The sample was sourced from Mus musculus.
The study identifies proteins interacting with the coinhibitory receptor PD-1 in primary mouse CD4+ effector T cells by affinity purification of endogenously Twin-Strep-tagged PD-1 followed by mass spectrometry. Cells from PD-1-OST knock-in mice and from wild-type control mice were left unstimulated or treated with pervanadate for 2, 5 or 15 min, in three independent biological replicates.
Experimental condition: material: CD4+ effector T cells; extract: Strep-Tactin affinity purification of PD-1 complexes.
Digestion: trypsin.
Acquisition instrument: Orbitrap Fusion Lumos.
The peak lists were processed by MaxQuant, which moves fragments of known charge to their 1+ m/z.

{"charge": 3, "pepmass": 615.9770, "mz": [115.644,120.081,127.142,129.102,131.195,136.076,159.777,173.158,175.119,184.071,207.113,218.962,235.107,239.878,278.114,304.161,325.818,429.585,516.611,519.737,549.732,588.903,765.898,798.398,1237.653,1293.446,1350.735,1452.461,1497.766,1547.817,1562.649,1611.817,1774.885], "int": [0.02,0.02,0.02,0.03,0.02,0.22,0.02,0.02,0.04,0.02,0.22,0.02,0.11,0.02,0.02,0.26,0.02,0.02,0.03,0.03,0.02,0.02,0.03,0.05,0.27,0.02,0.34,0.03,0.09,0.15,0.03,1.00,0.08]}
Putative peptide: AYNM[Oxidation]LDIIH[Carbamidomethyl]AVIDER [about even, 50%] / AYNM[Oxidation]LD[Carbamidomethyl]IIHAVIDER [less likely, 10%] / AYNM[Oxidation]LDIIHAVID[Carbamidomethyl]ER [less likely, 10%]
The doubt is over which residue is modified.
Peaks accounted for under the best match:
ion	m/z
y1	175.119
y2	304.161
y10	1237.653
y11	1350.735
y12	1497.766
y13	1611.817
y14	1774.885
b2	235.107
y13-64	1547.817
a2	207.113
internal YN	278.114
Imm-Y	136.076